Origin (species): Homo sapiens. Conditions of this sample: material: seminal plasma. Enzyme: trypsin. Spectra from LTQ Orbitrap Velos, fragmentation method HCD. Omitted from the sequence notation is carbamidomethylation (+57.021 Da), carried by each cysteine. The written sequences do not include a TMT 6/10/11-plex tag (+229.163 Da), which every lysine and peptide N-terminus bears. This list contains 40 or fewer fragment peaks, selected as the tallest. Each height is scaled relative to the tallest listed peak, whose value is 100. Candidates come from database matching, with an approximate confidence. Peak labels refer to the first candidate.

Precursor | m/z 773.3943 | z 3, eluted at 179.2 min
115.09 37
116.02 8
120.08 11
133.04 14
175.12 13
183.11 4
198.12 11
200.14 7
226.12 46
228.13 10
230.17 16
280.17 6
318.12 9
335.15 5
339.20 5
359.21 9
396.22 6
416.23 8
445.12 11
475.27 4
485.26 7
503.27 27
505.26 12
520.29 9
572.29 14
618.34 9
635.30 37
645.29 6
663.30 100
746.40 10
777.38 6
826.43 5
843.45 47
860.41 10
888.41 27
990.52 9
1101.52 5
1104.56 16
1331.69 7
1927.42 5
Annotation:
175.12: y1
335.15: y2
505.26: y4
618.34: y5
746.40: y6
843.45: y7
990.52: y8
1104.56: y9
1331.69: y11
359.21: b1
416.23: b2
503.27: b3
663.30: b4
888.41: b6
1101.52: b8
318.12: y2-NH3
826.43: y7-NH3
485.26: b3-H2O
645.29: b4-H2O
475.27: a3
635.30: a4
860.41: a6
198.12: int. PQ-CO
200.14: int. QV-CO
226.12: int. PQ
228.13: int. QV
339.20: int. PQL
396.22: int. PQLG
120.08: imm(F)
133.04: imm(C(cam))
230.17: intact tag
Peptide candidates:
#1 EGSCPQVNINFPQLGLCR	99%
PTMs: only the fixed ones
Error: +4.3 ppm
Explained intensity: 84%
Cleavages seen: 15 of 17
Residues the ladder does not order: P5-Q6, G15-L16